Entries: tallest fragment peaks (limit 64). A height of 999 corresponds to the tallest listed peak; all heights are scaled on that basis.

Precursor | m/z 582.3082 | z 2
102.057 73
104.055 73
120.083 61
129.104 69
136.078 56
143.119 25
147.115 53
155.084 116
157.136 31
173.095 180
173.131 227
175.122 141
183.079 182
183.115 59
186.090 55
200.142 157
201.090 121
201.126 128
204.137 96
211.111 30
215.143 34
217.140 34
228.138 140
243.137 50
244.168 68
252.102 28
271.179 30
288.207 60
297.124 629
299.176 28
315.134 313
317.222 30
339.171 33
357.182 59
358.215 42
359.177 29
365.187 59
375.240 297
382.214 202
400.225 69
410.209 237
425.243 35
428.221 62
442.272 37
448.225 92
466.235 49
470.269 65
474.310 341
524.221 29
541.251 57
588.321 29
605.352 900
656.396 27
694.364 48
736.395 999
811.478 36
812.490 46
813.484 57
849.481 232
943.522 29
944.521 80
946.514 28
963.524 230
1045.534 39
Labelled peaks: 175.122 [y1], 288.207 [y2], 375.240 [y3], 474.310 [y4], 605.352 [y5], 736.395 [y6], 849.481 [y7], 425.243 [y7²⁺], 963.524 [y8], 201.090 [b2], 315.134 [b3], 428.221 [b4], 271.179 [y2-NH3], 358.215 [y3-NH3], 588.321 [y5-NH3], 183.079 [b2-H2O], 297.124 [b3-H2O], 410.209 [b4-H2O], 541.251 [b5-H2O], 102.057 [a1], 173.095 [a2], 400.225 [a4], 173.131 [SL-CO internal], 183.115 [SL-H2O internal], 186.090 [AN internal], 200.142 [NL-CO internal], 201.126 [SL internal], 228.138 [NL internal], 299.176 [ANL internal], 359.177 [NLM internal], 104.055 [imm(M)]
Putative IDs:
  EANLMMVSLR - almost certain
PTMs: none; Calculated monoisotopic mass: 1162.5839 Da; Explained intensity: 77%; Cleavages seen: 8 of 9; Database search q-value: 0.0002; Precursor neutral mass: 1162.602 Da; Order not shown by the fragments: E1-A2

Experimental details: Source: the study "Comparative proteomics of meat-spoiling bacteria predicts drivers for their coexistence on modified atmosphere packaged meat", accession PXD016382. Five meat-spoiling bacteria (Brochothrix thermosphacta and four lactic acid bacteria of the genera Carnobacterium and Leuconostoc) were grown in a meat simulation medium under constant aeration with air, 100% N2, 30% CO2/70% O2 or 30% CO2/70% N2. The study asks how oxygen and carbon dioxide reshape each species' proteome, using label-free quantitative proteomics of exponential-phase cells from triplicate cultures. Sample details: material: bacterial cells; medium: meat simulation medium; time: exponential growth phase. The proteins underwent trypsin digestion. Instrument used: Q Exactive HF-X. Fragmentation used: HCD.